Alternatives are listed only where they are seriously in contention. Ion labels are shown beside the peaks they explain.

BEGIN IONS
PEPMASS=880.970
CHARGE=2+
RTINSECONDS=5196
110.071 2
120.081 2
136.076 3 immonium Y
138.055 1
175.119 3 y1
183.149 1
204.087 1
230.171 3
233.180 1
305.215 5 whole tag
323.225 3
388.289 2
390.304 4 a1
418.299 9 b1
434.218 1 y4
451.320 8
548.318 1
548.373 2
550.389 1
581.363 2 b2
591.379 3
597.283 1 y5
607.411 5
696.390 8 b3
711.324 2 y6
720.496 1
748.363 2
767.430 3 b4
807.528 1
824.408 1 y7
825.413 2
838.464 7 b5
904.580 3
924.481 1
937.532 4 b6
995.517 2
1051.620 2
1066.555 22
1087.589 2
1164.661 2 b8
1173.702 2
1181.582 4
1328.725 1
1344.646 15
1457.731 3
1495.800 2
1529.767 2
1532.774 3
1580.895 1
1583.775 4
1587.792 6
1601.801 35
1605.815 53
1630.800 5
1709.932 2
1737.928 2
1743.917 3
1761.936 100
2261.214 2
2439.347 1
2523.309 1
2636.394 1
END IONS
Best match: [TMTpro]-IYDAAVLNYMAGR - probable, 90%
Intensity explained: 14%
Backbone bonds with an ion: 10 of 12
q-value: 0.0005
Measured neutral mass: 1759.925 Da
Termini: one end was not made by the enzyme

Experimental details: Sample from Rattus norvegicus. Sample details: material: hippocampus; time: young adult (8 weeks old at start); tmt mix: ethanol gavage and water gavage rats; fraction: 11. The digesting enzyme was trypsin. Which instrument? Q Exactive HF.